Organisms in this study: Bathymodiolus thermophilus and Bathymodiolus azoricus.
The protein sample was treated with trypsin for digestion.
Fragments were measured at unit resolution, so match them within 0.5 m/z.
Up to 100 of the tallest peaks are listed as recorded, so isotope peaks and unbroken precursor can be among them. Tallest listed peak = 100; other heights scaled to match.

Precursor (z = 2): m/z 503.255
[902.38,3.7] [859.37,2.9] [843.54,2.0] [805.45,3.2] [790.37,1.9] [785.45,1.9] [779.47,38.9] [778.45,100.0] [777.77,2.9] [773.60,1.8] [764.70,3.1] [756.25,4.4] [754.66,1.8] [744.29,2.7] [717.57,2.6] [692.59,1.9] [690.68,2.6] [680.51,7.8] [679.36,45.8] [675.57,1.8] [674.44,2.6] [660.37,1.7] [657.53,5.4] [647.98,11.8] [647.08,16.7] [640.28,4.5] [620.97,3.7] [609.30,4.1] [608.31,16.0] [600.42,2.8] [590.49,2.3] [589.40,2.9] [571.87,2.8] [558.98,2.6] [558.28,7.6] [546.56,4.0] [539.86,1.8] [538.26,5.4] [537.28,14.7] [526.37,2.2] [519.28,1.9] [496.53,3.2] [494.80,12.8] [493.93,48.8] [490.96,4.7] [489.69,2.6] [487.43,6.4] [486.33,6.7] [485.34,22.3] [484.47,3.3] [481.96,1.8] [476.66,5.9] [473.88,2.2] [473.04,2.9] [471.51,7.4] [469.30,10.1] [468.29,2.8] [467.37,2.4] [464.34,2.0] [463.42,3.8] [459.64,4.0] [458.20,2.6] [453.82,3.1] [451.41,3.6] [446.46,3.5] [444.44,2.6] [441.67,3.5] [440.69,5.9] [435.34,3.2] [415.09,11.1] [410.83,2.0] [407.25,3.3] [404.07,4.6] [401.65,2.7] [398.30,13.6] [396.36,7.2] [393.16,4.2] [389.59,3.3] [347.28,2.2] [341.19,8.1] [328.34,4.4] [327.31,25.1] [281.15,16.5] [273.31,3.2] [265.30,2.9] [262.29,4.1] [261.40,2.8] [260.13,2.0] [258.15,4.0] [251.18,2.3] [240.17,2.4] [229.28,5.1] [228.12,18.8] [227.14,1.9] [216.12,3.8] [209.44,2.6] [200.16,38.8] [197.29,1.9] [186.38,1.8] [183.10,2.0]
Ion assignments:
mz,ion
778.45,y8
493.93,prec-H2O²⁺
679.36,y7
779.47,y8 M+1
200.16,a2
327.31,b3
228.12,b2
608.31,y6
537.28,y5
398.30,b4
469.30,b5
680.51,y7 M+1
538.26,y5 M+1
609.30,y6 M+1
859.37,b9
526.37,b6
519.28,y5-H2O
Best match: NIVAAGM[+15.9949]ADK [firm]
Mods: oxidation on M7; Precursor neutral mass: 1004.495 Da; Order not fixed by the main ion series: N1-I2, M7-D9